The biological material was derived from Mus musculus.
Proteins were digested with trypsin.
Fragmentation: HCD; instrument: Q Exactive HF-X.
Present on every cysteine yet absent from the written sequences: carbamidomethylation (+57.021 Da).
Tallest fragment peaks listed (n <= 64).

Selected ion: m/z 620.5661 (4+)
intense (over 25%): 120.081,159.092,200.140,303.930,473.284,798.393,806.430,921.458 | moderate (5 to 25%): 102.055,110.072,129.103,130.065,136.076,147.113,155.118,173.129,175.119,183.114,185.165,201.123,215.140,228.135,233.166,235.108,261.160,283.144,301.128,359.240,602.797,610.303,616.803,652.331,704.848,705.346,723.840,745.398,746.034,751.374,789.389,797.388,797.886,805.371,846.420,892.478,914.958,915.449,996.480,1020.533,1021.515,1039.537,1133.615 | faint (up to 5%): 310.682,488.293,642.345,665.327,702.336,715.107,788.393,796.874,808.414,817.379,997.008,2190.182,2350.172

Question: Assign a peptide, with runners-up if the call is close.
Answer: NIFIYHEDGKEIVDWFNALR (prob. 0.99)

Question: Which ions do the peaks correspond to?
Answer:
175.119	y1
359.240	y3
473.284	y4
310.682	y5^2
806.430	y6
921.458	y7
1020.533	y8
1133.615	y9
846.420	y14^2
914.958	y15^2
610.303	y15^3
996.480	y16^2
751.374	y18^3
228.135	b2
488.293	b4
788.393	b6
789.389	y6-NH3
200.140	a2
233.166	internal IF-CO
261.160	internal IF
301.128	internal YH
102.055	Imm-E
110.072	Imm-H
120.081	Imm-F
136.076	Imm-Y
159.092	Imm-W

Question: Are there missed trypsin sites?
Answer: The sequence shows 1: after K10.

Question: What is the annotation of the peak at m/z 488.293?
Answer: The ion b4 accounts for m/z 488.293: the first 4 residues (NIFI), charge 1+.